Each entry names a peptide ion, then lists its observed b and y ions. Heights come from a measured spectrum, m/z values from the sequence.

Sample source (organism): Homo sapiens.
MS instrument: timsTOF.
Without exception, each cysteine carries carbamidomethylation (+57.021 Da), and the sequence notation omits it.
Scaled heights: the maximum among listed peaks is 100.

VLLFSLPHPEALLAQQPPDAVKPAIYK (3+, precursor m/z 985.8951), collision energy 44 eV
326.244|42.5 (b3)
494.297|63.0 (y4)
591.350|23.2 (y5)
599.845|100.0 (y11++)
659.382|18.8 (b12++)
663.874|51.4 (y12++)
673.428|7.2 (b6)
719.445|22.1 (y6)
727.904|47.0 (y13++)
879.501|39.8 (b16++)
907.540|17.1 (b8)
912.025|34.8 (y17++)
1004.593|25.4 (b9)
1025.073|23.8 (y19++)
1101.630|16.6 (y10)
1198.670|30.9 (y22++)
1198.683|61.9 (y11)
1242.187|30.4 (y23++)
1430.841|15.5 (b13)

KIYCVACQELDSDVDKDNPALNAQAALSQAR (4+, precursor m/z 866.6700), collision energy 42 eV
287.669|43.0 (y5++)
461.247|38.3 (y4)
512.241|33.2 (b8++)
565.280|31.9 (b4)
574.331|47.7 (y5)
576.762|52.3 (b9++)
633.305|18.7 (b10++)
645.368|24.7 (y6)
664.349|4.3 (b5)
690.818|28.9 (b11++)
716.405|100.0 (y7)
735.386|55.8 (b6)
770.397|9.4 (y15++)
791.847|44.3 (b13++)
844.464|38.7 (y8)
895.416|14.9 (b7)
915.501|22.6 (y9)
999.006|37.0 (y19++)
1023.475|14.5 (b8)
1029.544|31.5 (y10)
1077.478|46.4 (b18++)
1100.035|37.0 (y21++)
1142.628|8.1 (y11)
1152.518|28.5 (b9)
1161.522|21.3 (b20++)
1218.064|34.0 (b21++)
1265.602|18.3 (b10)
1310.604|20.8 (b23++)

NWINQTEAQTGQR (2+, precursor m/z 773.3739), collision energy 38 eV
301.130|70.2 (b2)
414.214|70.2 (b3)
589.305|82.7 (y5)
656.315|36.5 (b5)
660.342|100.0 (y6)
757.363|25.0 (b6)
789.385|93.3 (y7)
890.433|64.4 (y8)
1018.491|45.2 (y9)
1132.534|20.2 (y10)
1245.618|57.7 (y11)

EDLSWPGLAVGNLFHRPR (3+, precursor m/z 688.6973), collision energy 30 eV
245.077|30.7 (b2)
358.161|53.8 (b3)
445.193|22.0 (b4)
583.831|31.8 (y10++)
631.272|12.5 (b5)
640.373|38.6 (y11++)
668.883|45.5 (y12++)
717.410|100.0 (y13++)
785.346|11.7 (b7)
810.450|34.5 (y14++)
853.966|36.7 (y15++)
910.508|27.7 (y16++)
939.527|4.5 (y7)
968.021|15.5 (y17++)

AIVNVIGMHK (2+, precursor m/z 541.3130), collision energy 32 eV
284.172|28.7 (y2)
398.240|27.5 (b4)
472.234|49.4 (y4)
497.308|41.3 (b5)
585.318|98.4 (y5)
610.392|9.3 (b6)
684.386|73.3 (y6)
798.429|42.1 (y7)
798.454|13.4 (b8)
897.497|100.0 (y8)

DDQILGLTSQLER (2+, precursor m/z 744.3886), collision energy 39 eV
231.061|39.4 (b2)
359.120|52.3 (b3)
417.246|62.9 (y3)
472.204|52.3 (b4)
545.304|35.6 (y4)
585.288|42.4 (b5)
632.336|49.2 (y5)
733.384|43.9 (y6)
755.393|22.0 (b7)
846.468|45.5 (y7)
903.489|100.0 (y8)
1016.573|36.4 (y9)
1071.532|51.5 (b10)
1129.658|56.1 (y10)